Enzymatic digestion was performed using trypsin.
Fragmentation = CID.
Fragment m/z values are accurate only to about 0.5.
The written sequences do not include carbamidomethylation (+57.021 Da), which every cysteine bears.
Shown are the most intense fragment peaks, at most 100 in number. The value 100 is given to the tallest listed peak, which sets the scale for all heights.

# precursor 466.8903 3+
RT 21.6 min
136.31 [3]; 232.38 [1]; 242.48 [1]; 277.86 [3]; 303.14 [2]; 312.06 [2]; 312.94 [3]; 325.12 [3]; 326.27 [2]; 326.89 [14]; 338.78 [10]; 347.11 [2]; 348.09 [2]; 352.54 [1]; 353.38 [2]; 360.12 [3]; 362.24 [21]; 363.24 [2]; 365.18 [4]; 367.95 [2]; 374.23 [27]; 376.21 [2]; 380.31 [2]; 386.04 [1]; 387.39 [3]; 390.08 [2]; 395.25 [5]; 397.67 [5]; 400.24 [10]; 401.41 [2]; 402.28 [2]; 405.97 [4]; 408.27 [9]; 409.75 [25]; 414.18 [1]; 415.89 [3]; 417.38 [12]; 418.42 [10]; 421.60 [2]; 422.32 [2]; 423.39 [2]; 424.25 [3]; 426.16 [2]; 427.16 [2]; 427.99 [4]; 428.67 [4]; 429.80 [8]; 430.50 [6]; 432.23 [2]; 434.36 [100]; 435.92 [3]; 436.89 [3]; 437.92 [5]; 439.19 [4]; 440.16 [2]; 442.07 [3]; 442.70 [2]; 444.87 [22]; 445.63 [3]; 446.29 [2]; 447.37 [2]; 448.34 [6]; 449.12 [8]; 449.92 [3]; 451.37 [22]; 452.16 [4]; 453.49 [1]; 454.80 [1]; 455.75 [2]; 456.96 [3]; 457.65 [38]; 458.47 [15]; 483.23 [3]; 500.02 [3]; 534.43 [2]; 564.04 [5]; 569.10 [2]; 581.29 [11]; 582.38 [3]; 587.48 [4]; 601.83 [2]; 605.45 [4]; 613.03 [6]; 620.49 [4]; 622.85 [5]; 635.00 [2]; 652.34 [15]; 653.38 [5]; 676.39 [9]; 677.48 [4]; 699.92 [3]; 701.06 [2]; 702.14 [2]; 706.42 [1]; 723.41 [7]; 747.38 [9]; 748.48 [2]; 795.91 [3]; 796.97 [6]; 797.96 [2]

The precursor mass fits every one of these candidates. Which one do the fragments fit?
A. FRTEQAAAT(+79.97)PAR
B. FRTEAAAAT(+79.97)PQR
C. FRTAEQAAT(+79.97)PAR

The answer is B, FRTEAAAAT(+79.97)PQR. The counts of b and y ions that match are 4 for A, 17 for B and 6 for C.

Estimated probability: 99%
Ions assigned:
| m/z | ion |
|---|---|
| 434.36 | precursor-H3PO4^3 |
| 374.23 | b7^2 |
| 409.75 | b8^2 |
| 451.37 | b9-H3PO4^2 |
| 362.24 | y6^2 |
| 652.34 | y5 |
| 326.89 | y5^2 |
| 581.29 | y4 |
| 338.78 | b6^2 |
| 400.24 | y3 |
| 676.39 | b6 |
| 747.38 | b7 |
| 723.41 | y6 |
| 653.38 | y5 isotope |
| 677.48 | b6 isotope |
| 483.23 | y4-H3PO4 |
| 582.38 | y4 isotope |
| 401.41 | y3 isotope |
| 748.48 | b7 isotope |